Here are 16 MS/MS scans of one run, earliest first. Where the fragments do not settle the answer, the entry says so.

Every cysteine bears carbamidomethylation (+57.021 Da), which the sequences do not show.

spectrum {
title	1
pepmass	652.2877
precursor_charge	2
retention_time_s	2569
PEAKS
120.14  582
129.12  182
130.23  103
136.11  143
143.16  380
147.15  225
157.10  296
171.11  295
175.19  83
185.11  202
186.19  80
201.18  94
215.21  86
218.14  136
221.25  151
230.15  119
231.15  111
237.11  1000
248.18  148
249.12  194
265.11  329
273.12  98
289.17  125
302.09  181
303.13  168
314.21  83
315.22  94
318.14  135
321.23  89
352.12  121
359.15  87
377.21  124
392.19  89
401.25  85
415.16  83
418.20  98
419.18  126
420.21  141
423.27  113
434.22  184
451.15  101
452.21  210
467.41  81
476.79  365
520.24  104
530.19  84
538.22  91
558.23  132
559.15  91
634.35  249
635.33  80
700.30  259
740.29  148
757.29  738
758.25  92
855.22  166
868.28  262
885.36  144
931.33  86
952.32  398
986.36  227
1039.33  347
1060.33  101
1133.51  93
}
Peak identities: 147.15 = y1, 423.27 = y3, 538.22 = y4, 740.29 = y6, 855.22 = y7, 952.32 = y8, 476.79 = y8^2, 1039.33 = y9, 265.11 = b2, 352.12 = b3, 237.11 = a2, 520.24 = y9^2 or y4-H2O, 136.11 = imm Y
Match: TYSPDSDDYLK [confident]
Elemental formula: C57H82N12O23; Error: -0.6 ppm; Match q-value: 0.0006

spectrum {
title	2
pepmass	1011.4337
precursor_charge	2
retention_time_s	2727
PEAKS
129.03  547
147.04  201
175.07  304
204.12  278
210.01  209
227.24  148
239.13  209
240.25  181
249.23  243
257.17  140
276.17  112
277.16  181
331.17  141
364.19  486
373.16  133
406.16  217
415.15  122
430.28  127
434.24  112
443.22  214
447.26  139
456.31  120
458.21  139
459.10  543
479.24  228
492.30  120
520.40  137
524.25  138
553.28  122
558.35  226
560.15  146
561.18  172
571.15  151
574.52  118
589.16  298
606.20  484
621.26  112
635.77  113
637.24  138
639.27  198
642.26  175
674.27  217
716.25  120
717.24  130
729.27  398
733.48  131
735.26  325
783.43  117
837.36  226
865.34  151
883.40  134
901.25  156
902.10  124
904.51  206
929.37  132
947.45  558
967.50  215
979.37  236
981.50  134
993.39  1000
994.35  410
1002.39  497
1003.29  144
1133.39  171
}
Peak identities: 147.04 = y1, 204.12 = y2, 364.19 = y3, 479.24 = y4, 642.26 = y5, 729.27 = y6, 901.25 = y8, 1133.39 = y10, 947.45 = y17^2, 257.17 = b2, 443.22 = b4, 558.35 = b5, 129.03 = y1-H2O, 239.13 = b2-H2O, 883.40 = y16^2 or y8-H2O
Match: KQSVDAM[Oxidation]LMTGDSYDCGK [fairly confident]
Elemental formula: C81H132N22O32S3; Error: -0.6 ppm; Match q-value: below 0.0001

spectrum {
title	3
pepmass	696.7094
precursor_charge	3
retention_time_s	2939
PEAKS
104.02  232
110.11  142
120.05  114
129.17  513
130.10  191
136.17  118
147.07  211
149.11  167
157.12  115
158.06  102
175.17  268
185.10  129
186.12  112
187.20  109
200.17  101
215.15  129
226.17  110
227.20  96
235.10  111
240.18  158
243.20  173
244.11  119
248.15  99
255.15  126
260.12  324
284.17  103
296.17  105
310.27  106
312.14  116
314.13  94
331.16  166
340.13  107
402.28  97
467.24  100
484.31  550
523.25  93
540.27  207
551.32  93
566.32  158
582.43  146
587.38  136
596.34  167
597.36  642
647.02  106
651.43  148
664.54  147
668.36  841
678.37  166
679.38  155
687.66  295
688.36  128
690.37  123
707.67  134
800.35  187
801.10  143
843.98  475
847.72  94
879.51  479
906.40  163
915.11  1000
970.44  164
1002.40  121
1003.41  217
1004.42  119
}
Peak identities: 147.07 = y1, 260.12 = y2, 1003.41 = y9, 915.11 = b17^2, 129.17 = y1-H2O, 340.13 = y3-NH3, 1004.42 = y9 M+1
Match: EETKGVSVRVATVNM[Oxidation]NPLK [tentative]

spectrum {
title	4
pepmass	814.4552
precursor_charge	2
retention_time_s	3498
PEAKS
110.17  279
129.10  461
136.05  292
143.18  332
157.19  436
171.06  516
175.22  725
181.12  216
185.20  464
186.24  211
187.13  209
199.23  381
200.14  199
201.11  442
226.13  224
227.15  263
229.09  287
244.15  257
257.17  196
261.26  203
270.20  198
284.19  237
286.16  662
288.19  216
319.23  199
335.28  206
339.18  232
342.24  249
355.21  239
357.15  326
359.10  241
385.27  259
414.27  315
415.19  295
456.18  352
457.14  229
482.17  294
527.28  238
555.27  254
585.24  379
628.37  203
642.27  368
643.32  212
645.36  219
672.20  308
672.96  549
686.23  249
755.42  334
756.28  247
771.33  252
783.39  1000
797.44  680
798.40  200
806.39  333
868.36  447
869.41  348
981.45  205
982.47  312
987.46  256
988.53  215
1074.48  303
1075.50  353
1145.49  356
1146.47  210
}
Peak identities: 175.22 = y1, 288.19 = y2, 672.20 = y13^2, 185.20 = b2, 286.16 = b3, 555.27 = b6, 642.27 = b7, 270.20 = y2-H2O, 157.19 = a2, 355.21 = a4, 527.28 = a6
Match: AITPTASGANTEIIIR [fairly confident]
Elemental formula: C70H122N20O24; Error: +1.1 ppm; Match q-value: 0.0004; Source protein: Virion structural protein (SPN3US_0142, G5DEN5); Location: 39-54

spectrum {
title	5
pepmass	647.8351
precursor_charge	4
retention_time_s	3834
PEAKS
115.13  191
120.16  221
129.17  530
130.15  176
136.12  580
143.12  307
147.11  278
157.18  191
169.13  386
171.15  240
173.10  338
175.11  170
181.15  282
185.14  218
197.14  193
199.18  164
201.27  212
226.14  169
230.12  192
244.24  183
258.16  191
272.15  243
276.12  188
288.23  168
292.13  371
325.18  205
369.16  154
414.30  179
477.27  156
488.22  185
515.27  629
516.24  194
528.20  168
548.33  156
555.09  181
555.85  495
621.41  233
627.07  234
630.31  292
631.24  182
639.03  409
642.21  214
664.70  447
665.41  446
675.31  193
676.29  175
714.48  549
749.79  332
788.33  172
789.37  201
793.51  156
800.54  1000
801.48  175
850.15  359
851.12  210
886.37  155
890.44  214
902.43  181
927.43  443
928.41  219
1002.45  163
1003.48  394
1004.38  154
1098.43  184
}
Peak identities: 147.11 = y1, 276.12 = y2, 515.27 = y5, 927.43 = y9, 621.41 = y12^2, 664.70 = y13^2, 714.48 = y14^2, 749.79 = y15^2, 800.54 = y16^2, 850.15 = y17^2, 143.12 = b2, 230.12 = b3, 414.30 = b5, 890.44 = b9, 129.17 = y1-H2O, 325.18 = b4-H2O, 115.13 = a2, 258.16 = y2-H2O or y5^2, 136.12 = imm Y, 516.24 = y5 M+1, 928.41 = y9 M+1
Match: AASLAYQNAVTAVSADKPDSIPAAEK [confident]
Elemental formula: C112H182N30O40; Error: -0.6 ppm; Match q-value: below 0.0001

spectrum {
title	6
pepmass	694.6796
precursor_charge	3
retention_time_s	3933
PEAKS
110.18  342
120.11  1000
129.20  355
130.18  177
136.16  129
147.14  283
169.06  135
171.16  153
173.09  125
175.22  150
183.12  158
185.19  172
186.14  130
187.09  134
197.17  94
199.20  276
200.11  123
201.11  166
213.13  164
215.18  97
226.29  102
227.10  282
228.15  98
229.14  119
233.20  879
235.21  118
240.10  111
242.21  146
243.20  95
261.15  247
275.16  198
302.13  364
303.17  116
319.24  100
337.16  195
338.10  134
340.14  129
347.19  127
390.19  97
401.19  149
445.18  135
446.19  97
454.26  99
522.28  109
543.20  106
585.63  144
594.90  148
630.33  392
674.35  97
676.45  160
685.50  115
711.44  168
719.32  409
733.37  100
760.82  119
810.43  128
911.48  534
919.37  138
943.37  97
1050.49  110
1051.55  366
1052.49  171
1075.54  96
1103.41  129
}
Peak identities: 147.14 = y1, 275.16 = y2, 390.19 = y3, 719.32 = y6, 1075.54 = y9, 711.44 = y12^2, 760.82 = y13^2, 810.43 = y14^2, 911.48 = y16^2, 261.15 = b2, 129.20 = y1-H2O, 445.18 = b4-H2O, 233.20 = a2, 120.11 = imm F
Match: FLSDVVCADLKDPTMDKK [confident]
Elemental formula: C90H148N22O30S2; Error: -0.2 ppm; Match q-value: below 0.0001; Source protein: Uncharacterized protein (SPN3US_0032, G5DEC5); Location: 120-137

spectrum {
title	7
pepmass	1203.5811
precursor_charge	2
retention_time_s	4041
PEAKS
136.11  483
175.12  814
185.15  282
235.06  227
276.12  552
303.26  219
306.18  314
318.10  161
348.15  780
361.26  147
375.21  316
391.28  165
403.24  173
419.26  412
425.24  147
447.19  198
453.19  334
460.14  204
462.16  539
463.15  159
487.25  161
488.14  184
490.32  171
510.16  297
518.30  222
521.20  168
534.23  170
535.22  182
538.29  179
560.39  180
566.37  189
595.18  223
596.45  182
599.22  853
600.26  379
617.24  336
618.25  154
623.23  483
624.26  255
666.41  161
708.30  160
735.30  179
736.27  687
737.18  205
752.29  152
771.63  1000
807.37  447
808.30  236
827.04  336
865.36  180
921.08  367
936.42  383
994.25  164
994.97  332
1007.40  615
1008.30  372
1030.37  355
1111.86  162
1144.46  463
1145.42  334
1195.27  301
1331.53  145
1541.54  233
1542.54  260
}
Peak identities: 175.12 = y1, 276.12 = y2, 462.16 = y3, 599.22 = y4, 736.27 = y5, 807.37 = y6, 936.42 = y7, 1007.40 = y8, 1144.46 = y9, 1541.54 = y12, 771.63 = y12^2, 921.08 = y15^2, 994.97 = y16^2, 1030.37 = y17^2, 185.15 = b2, 348.15 = b3, 419.26 = b4, 566.37 = b5, 623.23 = b6, 865.36 = b8, 538.29 = a5, 595.18 = a6, 708.30 = a7, 136.11 = imm Y, 463.15 = y3 M+1, 600.26 = y4 M+1, 624.26 = b6 M+1, 737.18 = y5 M+1, 808.30 = y6 M+1, 1008.30 = y8 M+1, 1145.42 = y9 M+1, 1542.54 = y12 M+1
Match: IAYAFGLEPNWHAEAHHWTR [confident]
Elemental formula: C113H152N32O28; Error: +0.9 ppm; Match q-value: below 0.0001; Source protein: Putative endodeoxyribonuclease (SPN3US_0206, G5DEU9); Location: 162-181

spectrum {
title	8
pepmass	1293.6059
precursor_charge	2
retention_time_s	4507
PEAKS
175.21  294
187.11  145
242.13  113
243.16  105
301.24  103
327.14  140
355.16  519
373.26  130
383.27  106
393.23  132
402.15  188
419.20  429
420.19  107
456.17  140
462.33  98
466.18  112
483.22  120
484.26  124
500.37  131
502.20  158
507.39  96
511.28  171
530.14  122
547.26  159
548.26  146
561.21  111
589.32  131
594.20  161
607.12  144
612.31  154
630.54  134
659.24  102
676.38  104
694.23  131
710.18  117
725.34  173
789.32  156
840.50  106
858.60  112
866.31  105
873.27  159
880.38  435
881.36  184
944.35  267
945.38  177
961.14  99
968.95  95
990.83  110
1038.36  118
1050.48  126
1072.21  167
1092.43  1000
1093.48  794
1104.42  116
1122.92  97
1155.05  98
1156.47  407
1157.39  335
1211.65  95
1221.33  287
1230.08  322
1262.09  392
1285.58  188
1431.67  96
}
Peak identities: 175.21 = y1, 419.20 = y3, 547.26 = y4, 710.18 = y5, 873.27 = y6, 944.35 = y7, 1156.47 = y9, 1431.67 = y11, 373.26 = b4, 607.12 = b6, 694.23 = b7, 402.15 = y3-NH3, 355.16 = b4-H2O, 502.20 = b5-H2O, 589.32 = b6-H2O, 676.38 = b7-H2O, 789.32 = b8-H2O, 1050.48 = b10-H2O, 1285.58 = b12-NH3, 187.11 = a2, 420.19 = y3 M+1, 945.38 = y7 M+1, 1157.39 = y9 M+1
Match: TLTGM[Oxidation]SSINFSFKPDAYYQPM[Oxidation]R [confident]
Elemental formula: C115H172N28O36S2; Error: +1.6 ppm; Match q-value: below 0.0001; Source protein: Putative tail sheath protein (SPN3US_0256, G5DEZ9); Location: 247-268

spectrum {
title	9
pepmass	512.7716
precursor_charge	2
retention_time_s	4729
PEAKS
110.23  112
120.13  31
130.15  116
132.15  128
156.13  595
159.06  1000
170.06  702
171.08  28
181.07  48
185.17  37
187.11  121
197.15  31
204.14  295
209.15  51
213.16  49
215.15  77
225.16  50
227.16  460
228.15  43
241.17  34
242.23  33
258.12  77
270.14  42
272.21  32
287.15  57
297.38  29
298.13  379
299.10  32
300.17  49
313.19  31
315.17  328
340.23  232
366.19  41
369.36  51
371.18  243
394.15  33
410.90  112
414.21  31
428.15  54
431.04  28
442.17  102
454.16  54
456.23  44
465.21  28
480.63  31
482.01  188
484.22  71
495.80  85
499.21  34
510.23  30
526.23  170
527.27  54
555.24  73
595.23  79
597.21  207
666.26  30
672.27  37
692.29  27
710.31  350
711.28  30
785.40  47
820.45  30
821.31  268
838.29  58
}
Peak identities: 156.13 = y1, 227.16 = y2, 340.23 = y3, 526.23 = y4, 597.21 = y5, 710.31 = y6, 315.17 = b2, 428.15 = b3, 499.21 = b4, 209.15 = y2-H2O, 820.45 = y7-H2O, 298.13 = b2-NH3, 287.15 = a2, 110.23 = imm H, 527.27 = y4 M+1, 711.28 = y6 M+1
Match: WQLAWLAH [confident]
Elemental formula: C51H69N13O10; Error: -0.4 ppm; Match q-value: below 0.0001; Source protein: Uncharacterized protein (SPN3US_0059, G5DEF2); Location: 92-99

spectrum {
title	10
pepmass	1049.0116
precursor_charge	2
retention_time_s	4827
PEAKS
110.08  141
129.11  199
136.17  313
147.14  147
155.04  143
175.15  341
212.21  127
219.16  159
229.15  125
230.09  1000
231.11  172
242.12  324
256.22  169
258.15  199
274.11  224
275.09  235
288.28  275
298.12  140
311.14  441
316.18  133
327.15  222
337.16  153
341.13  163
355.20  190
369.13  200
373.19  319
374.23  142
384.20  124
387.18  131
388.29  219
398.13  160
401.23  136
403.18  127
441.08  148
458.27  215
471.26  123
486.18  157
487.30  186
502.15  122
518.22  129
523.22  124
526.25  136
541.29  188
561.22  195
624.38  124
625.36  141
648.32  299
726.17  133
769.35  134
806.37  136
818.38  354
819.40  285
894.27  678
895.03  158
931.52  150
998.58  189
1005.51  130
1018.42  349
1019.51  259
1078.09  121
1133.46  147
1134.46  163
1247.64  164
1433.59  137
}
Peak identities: 175.15 = y1, 288.28 = y2, 561.22 = y5, 648.32 = y6, 818.38 = y8, 931.52 = y9, 1018.42 = y10, 1133.46 = y11, 894.27 = y18^2, 311.14 = b2, 487.30 = y4-NH3, 1019.51 = y10 M+1
Match: YM[Oxidation]PGSLGELDSLGLSGSEIR [fairly confident]
Elemental formula: C89H145N23O33S; Error: -0.4 ppm; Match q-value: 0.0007

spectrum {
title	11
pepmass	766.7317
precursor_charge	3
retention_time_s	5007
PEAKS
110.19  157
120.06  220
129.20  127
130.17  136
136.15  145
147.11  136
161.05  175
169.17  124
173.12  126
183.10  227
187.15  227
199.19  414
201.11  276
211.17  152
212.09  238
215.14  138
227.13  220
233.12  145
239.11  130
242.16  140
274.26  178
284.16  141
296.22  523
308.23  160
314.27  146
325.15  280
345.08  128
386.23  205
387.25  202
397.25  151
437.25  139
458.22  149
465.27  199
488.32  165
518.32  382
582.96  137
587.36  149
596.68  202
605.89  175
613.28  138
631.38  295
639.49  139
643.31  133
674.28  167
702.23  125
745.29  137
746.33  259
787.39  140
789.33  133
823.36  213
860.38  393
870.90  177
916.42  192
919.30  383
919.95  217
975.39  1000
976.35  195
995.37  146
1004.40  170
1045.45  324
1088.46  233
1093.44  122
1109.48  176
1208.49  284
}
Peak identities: 147.11 = y1, 386.23 = y4, 613.28 = y6, 639.49 = y12^2, 789.33 = y15^2, 870.90 = y16^2, 919.30 = y17^2, 201.11 = b2, 314.27 = b3, 129.20 = y1-H2O, 130.17 = y1-NH3, 183.10 = b2-H2O, 296.22 = b3-H2O, 1004.40 = b9-NH3, 173.12 = a2, 1093.44 = y10 or y20^2, 110.19 = imm H, 120.06 = imm F, 136.15 = imm Y
Match: LSLFPYGNEAIHVDELNPAAK [confident]
Elemental formula: C105H160N26O32; Error: +1.8 ppm; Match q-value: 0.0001

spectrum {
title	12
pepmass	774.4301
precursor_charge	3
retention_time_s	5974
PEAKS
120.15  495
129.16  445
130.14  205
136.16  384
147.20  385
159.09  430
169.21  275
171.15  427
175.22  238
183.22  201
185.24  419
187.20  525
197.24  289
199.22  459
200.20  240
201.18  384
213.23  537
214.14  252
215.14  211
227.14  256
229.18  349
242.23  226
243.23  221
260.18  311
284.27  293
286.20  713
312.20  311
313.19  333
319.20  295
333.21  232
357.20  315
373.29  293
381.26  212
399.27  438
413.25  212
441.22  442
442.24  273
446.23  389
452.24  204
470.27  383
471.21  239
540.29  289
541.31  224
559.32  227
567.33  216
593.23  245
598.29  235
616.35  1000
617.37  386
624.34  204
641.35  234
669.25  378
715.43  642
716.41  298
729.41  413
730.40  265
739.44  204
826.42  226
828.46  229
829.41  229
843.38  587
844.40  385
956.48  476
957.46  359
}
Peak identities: 147.20 = y1, 260.18 = y2, 373.29 = y3, 729.41 = y7, 843.38 = y8, 956.48 = y9, 593.23 = y11^2, 187.20 = b2, 286.20 = b3, 399.27 = b4, 470.27 = b5, 598.29 = b6, 826.42 = b8, 129.16 = y1-H2O, 242.23 = y2-H2O, 381.26 = b4-H2O, 452.24 = b5-H2O, 159.09 = a2, 844.40 = y8 M+1, 957.46 = y9 M+1
Match: SVVLAQPMPDVEVLNGGLEILK [confident]
Elemental formula: C104H177N25O32S; Error: -1.2 ppm; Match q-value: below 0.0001

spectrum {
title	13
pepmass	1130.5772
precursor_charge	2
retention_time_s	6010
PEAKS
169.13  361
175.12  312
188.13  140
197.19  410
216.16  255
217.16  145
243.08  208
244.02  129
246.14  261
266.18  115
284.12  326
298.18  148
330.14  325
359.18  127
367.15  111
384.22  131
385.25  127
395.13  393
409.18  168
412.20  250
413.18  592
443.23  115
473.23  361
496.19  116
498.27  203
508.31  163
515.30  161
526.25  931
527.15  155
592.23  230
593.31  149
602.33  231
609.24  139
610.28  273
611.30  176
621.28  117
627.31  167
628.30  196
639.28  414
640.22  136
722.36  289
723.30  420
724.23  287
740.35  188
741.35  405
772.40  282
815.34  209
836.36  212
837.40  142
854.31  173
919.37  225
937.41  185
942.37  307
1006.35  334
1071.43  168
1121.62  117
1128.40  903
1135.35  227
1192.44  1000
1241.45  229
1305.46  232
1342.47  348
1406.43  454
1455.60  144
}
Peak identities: 175.12 = y1, 246.14 = y2, 359.18 = y3, 473.23 = y4, 602.33 = y5, 772.40 = y7, 919.37 = y8, 1006.35 = y9, 1192.44 = y11, 216.16 = b2, 412.20 = b4, 628.30 = b6, 741.35 = b7, 854.31 = b8, 395.13 = b4-NH3, 610.28 = b6-H2O, 723.30 = b7-H2O, 836.36 = b8-H2O, 937.41 = b9-H2O, 188.13 = a2, 384.22 = a4, 1121.62 = prec-H2O^2
Match: NTPVSELITLGESM[Oxidation]GLENLAR [confident]
Elemental formula: C95H162N26O35S; Error: -0.8 ppm; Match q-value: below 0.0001

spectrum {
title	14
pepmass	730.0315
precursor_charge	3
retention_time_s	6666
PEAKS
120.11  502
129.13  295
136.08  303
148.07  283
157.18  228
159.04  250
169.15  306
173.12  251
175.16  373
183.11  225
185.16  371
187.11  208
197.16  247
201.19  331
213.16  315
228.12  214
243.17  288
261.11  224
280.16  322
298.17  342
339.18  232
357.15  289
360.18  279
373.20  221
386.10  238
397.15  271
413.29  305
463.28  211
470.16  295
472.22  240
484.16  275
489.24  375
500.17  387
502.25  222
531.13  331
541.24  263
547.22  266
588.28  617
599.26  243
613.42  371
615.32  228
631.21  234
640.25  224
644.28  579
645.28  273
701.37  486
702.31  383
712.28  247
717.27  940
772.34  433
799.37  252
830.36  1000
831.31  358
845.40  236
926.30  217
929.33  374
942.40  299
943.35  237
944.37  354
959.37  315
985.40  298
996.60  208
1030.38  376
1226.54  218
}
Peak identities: 175.16 = y1, 644.28 = y6, 701.37 = y7, 772.34 = y8, 985.40 = y11, 1030.38 = y20^2, 357.15 = b6^2, 472.22 = b8^2, 631.21 = b11^2, 926.30 = b8-NH3, 120.11 = imm F, 645.28 = y6 M+1
Match: QHDANFTELFGGVAGGLIADR [fairly confident]
Elemental formula: C96H146N28O31; Error: +0.8 ppm; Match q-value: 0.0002; Source protein: Uncharacterized protein (SPN3US_0252, G5DEZ5); Location: 65-85

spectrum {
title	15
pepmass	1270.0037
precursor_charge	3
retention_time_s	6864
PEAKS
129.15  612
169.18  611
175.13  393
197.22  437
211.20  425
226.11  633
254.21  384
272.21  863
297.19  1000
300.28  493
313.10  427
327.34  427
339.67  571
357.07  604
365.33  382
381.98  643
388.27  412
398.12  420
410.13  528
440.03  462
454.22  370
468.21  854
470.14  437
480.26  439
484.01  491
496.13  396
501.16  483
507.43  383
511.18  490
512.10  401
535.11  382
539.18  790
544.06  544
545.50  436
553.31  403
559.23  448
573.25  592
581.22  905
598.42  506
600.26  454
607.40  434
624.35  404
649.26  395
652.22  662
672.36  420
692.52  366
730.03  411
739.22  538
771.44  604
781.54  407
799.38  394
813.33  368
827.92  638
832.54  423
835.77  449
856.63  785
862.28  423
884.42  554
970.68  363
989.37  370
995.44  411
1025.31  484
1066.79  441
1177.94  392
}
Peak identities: 175.13 = y1, 272.21 = y2, 559.23 = y5, 672.36 = y6, 771.44 = y7, 884.42 = y8, 169.18 = b2, 226.11 = b3, 297.19 = b4, 410.13 = b5, 539.18 = b6, 652.22 = b7, 799.38 = b8
Match: APGALELFLGNAGTAM[Oxidation]RPLAAALCLGQNEIVLTGEPR [fairly confident]
Elemental formula: C166H275N47O51S2; Error: +2.1 ppm; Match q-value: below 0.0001

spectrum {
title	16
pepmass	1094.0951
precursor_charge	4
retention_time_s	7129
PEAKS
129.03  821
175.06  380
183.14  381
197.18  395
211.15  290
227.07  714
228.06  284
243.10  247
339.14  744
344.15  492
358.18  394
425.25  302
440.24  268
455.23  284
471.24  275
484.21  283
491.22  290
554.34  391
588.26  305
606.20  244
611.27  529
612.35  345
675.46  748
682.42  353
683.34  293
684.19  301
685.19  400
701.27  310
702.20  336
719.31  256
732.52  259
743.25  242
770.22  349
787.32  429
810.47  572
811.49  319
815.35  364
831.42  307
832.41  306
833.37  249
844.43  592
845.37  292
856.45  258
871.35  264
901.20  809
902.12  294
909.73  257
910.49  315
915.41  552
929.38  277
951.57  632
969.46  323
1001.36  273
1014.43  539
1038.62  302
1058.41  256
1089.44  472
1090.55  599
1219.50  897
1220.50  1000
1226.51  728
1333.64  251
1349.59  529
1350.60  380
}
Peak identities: 175.06 = y1, 682.42 = y6, 810.47 = y7, 1038.62 = y9, 1349.59 = y12, 675.46 = y12^2, 901.20 = y16^2, 951.57 = y17^2, 1001.36 = y18^2, 1058.41 = y19^2, 606.20 = b5, 719.31 = b6, 455.23 = y4-NH3, 701.27 = b6-H2O, 929.38 = b8-NH3, 811.49 = y7 M+1, 1350.60 = y12 M+1
Match: EAYNQLINPEPVM[Oxidation]FPTVADLNVTPLQLPVDIDKPILAIR [fairly confident]
Elemental formula: C200H322N48O59S; Error: +2.8 ppm; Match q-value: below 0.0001; Source protein: Uncharacterized protein (SPN3US_0005, G5DE98); Location: 142-180

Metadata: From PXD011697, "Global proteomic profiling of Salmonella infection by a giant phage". The origin of the sample is Salmonella phage SPN3US. The sample was digested using trypsin. The instrument used was Orbitrap Fusion Lumos. Low-resolution MS/MS; allow 0.5 m/z on fragment masses.